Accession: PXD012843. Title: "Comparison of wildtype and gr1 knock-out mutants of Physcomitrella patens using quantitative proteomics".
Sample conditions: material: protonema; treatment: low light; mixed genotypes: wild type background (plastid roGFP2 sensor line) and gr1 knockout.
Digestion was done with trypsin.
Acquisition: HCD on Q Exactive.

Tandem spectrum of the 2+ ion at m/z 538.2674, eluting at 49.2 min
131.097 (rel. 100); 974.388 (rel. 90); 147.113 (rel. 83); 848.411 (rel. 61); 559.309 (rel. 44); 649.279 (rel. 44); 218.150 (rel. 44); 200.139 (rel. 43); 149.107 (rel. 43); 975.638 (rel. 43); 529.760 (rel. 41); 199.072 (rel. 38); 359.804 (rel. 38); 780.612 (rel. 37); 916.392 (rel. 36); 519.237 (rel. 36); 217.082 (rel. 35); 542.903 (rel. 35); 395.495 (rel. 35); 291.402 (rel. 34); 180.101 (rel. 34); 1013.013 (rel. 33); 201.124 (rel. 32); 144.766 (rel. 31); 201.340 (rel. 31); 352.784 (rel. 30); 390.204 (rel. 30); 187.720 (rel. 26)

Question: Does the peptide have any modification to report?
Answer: The answer is no.

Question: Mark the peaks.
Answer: {"y1": 147.11, "a2": 200.14, "y2-NH3": 201.12, "y2": 218.15, "y4": 390.20, "y5": 519.24, "precursor-NH3++": 529.76, "y8": 848.41}

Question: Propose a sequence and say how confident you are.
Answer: QVSIEEGDAK
Confidence: 0.99

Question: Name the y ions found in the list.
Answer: y1, y2, y4, y5 and y8.